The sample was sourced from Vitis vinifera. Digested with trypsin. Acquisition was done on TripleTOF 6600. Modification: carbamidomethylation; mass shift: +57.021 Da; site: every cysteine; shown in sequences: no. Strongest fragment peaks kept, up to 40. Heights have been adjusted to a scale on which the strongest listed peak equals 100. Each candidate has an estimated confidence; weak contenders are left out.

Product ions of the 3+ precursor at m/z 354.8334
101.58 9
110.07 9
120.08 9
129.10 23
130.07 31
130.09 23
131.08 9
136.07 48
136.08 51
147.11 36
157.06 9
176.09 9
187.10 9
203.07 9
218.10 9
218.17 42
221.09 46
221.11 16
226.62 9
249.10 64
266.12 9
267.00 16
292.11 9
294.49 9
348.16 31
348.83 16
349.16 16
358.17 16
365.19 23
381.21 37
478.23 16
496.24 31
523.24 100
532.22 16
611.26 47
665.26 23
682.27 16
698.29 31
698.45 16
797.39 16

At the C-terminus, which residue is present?
Lysine [K].

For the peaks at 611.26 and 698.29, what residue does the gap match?
With a residue mass of 87.03, serine (S) matches the gap of 87.03.

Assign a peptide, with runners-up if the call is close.
QHVSDDYAK - confident, 99%

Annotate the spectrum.
m/z 129.10: y1-H2O
m/z 136.08: immonium Y
m/z 147.11: y1
m/z 218.10: b4-NH3^2
m/z 226.62: b4^2
m/z 249.10: b2-NH3
m/z 266.12: b2
m/z 348.16: b3-NH3
m/z 349.16: prec-NH3^3
m/z 365.19: b3
m/z 381.21: y3
m/z 478.23: y4-H2O
m/z 496.24: y4
m/z 611.26: y5
m/z 665.26: b6-NH3
m/z 682.27: b6
m/z 698.29: y6

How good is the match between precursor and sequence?
Since the calculated m/z is 354.8332, the error works out to +0.5 ppm.

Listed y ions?
y1, y3, y4, y5 and y6.